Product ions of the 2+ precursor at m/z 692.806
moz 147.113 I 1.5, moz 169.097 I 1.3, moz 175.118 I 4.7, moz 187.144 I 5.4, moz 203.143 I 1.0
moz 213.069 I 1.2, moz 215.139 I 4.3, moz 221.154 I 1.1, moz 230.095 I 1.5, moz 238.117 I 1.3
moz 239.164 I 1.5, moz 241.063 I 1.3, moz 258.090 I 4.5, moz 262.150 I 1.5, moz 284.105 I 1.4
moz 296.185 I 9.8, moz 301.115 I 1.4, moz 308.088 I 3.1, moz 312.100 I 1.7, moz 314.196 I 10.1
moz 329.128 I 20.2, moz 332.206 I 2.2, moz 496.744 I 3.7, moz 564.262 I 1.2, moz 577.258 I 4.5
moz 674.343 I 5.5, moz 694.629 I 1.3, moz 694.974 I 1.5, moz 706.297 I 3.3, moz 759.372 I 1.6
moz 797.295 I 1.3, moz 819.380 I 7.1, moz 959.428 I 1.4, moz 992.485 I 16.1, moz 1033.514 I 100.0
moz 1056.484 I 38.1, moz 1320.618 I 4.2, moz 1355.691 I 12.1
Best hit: C[+57.0215]PAPC[+57.0215]QM[+15.9949]TYIK
Est. probability: 0.90
Also possible: none close
PTMs: carbamidomethylation on C1, carbamidomethylation on C5 and oxidation on M7
Formula: C58H93N15O18S3
Theoretical neutral mass: 1383.5985 Da
Matched intensity: 30%
Cleavages seen: 4 of 10
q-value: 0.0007
Protein match: Protein KPLCE (KPLCE, Q5T750)
Residues: 112-122
Species: Homo sapiens
Order not shown by the fragments: C1-P2, C5-I10
Matched peaks: 147.113 y1, 230.095 a2, 258.090 b2, 329.128 b3, 564.262 y9^2+, 797.295 internal PC[+57.0215]QM[+15.9949]TY, 959.428 y7, 992.485 y8-CH4SO, 1056.484 y8

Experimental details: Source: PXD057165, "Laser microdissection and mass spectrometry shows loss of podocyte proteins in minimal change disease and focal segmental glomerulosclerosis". The sample analysed here came from Homo sapiens. Experimental condition: material: kidney glomeruli (laser-microdissected, FFPE biopsy); clinical group: minimal change disease. Enzymatic digestion was performed using trypsin. Instrument: Q Exactive.